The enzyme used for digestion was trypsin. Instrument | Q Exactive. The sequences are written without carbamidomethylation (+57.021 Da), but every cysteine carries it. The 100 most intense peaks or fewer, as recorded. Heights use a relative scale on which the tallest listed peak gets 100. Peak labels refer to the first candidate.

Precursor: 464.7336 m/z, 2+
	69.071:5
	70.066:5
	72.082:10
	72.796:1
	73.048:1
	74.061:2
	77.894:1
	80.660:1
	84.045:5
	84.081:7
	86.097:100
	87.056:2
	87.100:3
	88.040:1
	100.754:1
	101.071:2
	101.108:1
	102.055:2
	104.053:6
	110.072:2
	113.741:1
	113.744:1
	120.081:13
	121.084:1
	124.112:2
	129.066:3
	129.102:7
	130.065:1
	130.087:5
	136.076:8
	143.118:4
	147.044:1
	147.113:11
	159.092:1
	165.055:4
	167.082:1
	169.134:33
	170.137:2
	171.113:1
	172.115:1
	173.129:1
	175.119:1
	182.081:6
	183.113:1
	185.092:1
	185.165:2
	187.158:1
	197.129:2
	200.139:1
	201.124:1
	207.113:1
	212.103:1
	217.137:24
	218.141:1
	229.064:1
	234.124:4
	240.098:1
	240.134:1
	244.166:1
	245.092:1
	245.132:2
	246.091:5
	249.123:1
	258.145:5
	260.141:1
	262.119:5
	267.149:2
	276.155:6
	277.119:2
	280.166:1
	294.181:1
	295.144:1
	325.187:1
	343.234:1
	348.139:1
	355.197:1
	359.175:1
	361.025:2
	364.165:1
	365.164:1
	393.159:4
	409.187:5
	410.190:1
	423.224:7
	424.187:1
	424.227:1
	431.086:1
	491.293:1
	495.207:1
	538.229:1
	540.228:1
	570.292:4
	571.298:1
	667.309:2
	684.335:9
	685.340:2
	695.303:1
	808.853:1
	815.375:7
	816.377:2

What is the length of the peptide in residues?
7 amino acid residues.

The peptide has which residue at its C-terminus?
Residue: lysine (K).

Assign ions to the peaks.
84.045 immonium E-H2O | 84.081 immonium K-NH3 | 86.097 immonium L/I | 87.056 immonium N | 87.100 immonium L/I iso1 | 101.108 immonium K | 102.055 immonium E | 104.053 immonium M | 120.081 immonium F | 121.084 immonium F iso1 | 129.102 y1-H2O | 130.087 y1-NH3 | 147.113 y1 | 217.137 a2 | 218.141 a2 iso1 | 234.124 int NF-CO | 245.132 b2 | 246.091 int MN | 249.123 int FE-CO | 258.145 y2-H2O | 262.119 int NF | 267.149 int FF-CO | 276.155 y2 | 277.119 int FE | 295.144 int FF | 359.175 b3 | 393.159 int MNF | 409.187 int NFF | 410.190 int NFF iso1 | 423.224 y3 | 424.187 int FFE | 424.227 y3 iso1 | 538.229 int NFFE | 540.228 int MNFF | 570.292 y4 | 571.298 y4 iso1 | 667.309 y5-NH3 | 684.335 y5 | 685.340 y5 iso1 | 815.375 y6 | 816.377 y6 iso1

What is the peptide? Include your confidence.
IMNFFEK - 0.99